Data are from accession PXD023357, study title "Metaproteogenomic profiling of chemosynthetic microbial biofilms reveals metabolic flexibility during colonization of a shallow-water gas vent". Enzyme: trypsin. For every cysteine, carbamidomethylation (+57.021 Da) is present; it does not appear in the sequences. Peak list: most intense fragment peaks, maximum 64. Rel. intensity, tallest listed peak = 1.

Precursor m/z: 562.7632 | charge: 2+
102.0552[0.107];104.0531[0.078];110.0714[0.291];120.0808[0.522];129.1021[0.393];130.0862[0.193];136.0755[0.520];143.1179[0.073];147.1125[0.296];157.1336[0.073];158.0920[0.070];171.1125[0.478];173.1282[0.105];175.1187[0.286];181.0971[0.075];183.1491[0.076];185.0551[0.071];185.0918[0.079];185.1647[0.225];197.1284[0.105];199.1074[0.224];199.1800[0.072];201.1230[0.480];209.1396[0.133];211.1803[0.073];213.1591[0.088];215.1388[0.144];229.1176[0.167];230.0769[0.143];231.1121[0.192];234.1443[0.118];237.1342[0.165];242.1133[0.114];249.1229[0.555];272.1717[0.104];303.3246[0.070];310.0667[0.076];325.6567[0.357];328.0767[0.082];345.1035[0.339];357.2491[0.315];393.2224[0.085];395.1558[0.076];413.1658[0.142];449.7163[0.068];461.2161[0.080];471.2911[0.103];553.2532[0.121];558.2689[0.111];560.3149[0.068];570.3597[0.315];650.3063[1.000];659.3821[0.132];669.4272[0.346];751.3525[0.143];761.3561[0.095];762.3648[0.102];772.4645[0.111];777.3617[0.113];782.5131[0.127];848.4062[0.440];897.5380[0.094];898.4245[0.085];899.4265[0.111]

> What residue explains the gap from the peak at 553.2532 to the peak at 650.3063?
With a residue mass of 97.0528, proline (P) matches the gap of 97.0531.

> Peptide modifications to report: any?
No modifications to list.

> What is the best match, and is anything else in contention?
EFPTPCAFR
Reliability: very high, 99%

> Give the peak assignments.
102.0552 → a1
120.0808 → F immonium
158.0920 → y1-NH3
175.1187 → y1
249.1229 → a2
325.6567 → y5++
393.2224 → y3
553.2532 → y4
650.3063 → y5
751.3525 → y6
848.4062 → y7